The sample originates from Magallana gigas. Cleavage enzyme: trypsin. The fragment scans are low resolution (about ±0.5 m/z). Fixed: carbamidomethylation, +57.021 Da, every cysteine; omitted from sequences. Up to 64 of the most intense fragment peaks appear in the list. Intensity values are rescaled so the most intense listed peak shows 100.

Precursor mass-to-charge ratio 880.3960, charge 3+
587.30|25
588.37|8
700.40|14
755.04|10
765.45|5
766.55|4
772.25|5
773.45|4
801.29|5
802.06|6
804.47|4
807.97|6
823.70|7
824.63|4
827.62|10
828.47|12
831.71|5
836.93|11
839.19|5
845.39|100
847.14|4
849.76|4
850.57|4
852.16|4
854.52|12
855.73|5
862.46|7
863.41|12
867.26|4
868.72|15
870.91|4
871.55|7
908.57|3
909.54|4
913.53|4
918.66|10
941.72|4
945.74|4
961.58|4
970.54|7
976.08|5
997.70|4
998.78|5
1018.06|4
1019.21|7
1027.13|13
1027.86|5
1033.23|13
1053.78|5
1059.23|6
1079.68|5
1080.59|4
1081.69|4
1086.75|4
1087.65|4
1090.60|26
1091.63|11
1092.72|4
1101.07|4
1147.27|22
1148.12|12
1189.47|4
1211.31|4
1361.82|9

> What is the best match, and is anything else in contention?
1. MSQLDNDYEDDKDELQLPEVSR (confidence 99%)

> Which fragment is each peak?
587.30 [y5], 588.37 [y5 isotope], 700.40 [y6], 804.47 [b7], 828.47 [y7], 836.93 [y14²⁺ or y21³⁺], 918.66 [y15²⁺], 970.54 [b16²⁺], 976.08 [y16²⁺], 1027.13 [b17²⁺], 1033.23 [y17²⁺], 1090.60 [y18²⁺], 1147.27 [y19²⁺], 1189.47 [b20²⁺]

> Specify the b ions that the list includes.
b7, b16, b17 and b20.

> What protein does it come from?
Prominin-1-A (A0A8W8IY87), residues 838 to 859.

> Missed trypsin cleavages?
Cleavage did not occur after K12; the total is 1.

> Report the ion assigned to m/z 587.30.
m/z 587.30 is labelled y5, which refers to the last 5 residues (PEVSR), charge 1+.